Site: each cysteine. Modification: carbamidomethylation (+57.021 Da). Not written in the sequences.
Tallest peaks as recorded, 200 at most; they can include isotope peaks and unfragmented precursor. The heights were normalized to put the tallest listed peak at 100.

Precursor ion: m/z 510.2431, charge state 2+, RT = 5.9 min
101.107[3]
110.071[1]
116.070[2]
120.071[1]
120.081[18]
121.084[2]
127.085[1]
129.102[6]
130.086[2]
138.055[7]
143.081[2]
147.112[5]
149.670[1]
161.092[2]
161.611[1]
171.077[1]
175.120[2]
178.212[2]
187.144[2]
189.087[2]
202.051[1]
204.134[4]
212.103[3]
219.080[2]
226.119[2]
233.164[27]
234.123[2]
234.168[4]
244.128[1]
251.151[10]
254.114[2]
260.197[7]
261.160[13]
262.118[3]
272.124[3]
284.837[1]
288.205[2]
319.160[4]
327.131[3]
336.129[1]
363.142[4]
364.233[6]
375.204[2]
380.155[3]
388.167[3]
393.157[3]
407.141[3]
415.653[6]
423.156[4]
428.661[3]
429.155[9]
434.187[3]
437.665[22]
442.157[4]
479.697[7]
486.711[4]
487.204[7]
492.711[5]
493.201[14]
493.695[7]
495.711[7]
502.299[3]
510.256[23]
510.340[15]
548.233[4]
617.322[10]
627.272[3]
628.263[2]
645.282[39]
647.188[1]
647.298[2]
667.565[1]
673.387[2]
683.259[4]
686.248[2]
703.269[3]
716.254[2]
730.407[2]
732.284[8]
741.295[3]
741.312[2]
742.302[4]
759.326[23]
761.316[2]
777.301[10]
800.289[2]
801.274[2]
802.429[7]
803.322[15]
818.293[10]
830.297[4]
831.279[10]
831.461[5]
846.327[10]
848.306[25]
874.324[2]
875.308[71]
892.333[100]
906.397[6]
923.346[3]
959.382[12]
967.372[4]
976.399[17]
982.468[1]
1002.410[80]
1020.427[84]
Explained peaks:
147.112  y1
204.134  y2
319.160  y3
434.187  y4
548.233  y5
645.282  y6
759.326  y7
906.397  y8
261.160  b2
375.204  b3
129.102  y1-H2O
130.086  y1-NH3
627.272  y6-H2O
741.312  y7-H2O
742.302  y7-NH3
233.164  a2
101.107  immonium K
120.081  immonium F
121.084  immonium F isotope
234.168  a2 isotope
Call: LFNPNDDGK (near certain)
Chemical formula: C44H66N12O16
Mass error: -0.3 ppm
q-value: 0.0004
Precursor neutral mass: 1018.472 Da

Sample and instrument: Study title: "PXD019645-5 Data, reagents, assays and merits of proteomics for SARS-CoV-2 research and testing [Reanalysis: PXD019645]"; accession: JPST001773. Digestion of the proteins employed trypsin. Tandem mass spectra were obtained on Orbitrap Fusion Lumos.